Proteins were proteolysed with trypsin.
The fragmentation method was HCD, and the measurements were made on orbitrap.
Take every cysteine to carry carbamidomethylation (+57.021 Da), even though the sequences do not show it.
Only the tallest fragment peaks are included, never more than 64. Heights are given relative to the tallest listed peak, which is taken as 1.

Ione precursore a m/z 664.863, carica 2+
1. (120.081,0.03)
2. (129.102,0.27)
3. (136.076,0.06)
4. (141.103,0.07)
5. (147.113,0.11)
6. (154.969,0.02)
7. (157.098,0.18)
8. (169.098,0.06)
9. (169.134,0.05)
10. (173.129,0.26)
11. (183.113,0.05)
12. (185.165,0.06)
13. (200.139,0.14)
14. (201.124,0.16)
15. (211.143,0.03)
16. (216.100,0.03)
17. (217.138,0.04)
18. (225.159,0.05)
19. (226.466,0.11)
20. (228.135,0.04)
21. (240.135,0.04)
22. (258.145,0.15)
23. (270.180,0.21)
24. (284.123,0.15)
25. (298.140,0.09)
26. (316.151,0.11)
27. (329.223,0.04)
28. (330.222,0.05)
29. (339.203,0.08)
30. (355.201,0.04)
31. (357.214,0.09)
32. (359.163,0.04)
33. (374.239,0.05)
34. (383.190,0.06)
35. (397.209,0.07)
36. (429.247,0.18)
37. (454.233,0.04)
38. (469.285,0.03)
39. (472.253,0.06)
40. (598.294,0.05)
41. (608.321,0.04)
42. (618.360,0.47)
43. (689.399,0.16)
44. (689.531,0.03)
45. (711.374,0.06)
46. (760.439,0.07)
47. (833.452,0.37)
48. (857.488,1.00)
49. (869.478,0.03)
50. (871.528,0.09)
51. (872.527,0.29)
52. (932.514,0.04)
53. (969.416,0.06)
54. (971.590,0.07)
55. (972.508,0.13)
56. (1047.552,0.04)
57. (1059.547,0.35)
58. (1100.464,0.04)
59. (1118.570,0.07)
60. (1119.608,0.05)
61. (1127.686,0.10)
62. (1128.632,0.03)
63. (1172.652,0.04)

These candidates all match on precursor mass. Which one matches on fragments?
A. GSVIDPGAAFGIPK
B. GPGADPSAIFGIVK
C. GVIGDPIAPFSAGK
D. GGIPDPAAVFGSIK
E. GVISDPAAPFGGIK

Option: E; peptide: GVISDPAAPFGGIK.

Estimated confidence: secure, 99%
Interpreted peaks: 857.488: y9, 618.360: y6, 1059.547: y11, 129.102: a2, 173.129: IS-CO internal, 270.180: b3, 429.247: y9++, 157.098: b2, 689.399: y7, 201.124: IS internal, 284.123: DPA internal, 972.508: y10, 147.113: y1, 316.151: ISD internal, 298.140: ISD-H2O internal, 357.214: b4, 339.203: b4-H2O, 760.439: y8, 141.103: PA-CO internal, 472.253: PFGGI internal, 169.098: PA internal, 711.374: b8, 374.239: y4, 183.113: IS-H2O internal, 228.135: GGI internal, 454.233: b5-H2O, 240.135: PAA internal, 120.081: Imm-F